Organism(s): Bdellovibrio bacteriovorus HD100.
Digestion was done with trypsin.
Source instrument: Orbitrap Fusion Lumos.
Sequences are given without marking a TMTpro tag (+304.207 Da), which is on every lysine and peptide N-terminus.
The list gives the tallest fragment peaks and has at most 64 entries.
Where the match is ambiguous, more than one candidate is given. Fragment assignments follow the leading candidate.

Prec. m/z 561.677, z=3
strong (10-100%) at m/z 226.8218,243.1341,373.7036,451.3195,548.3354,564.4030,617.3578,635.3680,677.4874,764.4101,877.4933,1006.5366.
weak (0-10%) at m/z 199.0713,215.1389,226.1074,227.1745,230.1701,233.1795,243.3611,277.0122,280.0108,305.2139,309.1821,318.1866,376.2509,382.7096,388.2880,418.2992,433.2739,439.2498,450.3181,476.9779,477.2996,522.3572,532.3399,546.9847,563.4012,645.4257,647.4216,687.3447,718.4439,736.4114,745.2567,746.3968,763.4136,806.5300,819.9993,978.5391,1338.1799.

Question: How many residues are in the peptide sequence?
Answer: A total of 10 residues.

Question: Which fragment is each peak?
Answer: 451.3195: y1 +K | 564.4030: y2 +L | 677.4874: y3 +I | 806.5300: y4 +E | 376.2509: b1 +A | 477.2996: b2 +T | 548.3354: b3 +A | 635.3680: b4 +S | 764.4101: b5 +E | 877.4933: b6 +L | 1006.5366: b7 +E | 617.3578: b4-H2O | 746.3968: b5-H2O | 736.4114: a5 | 978.5391: a7 | 215.1389: internal EL-CO | 227.1745: internal IL | 243.1341: internal EL | 305.2139: whole tag

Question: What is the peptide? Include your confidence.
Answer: ATASELEILK
Assignment confidence: high

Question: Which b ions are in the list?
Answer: b1, b2, b3, b4, b5, b6 and b7.

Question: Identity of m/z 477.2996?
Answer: Peak at m/z 477.2996, assigned b2: the first 2 residues (AT), charge 1+.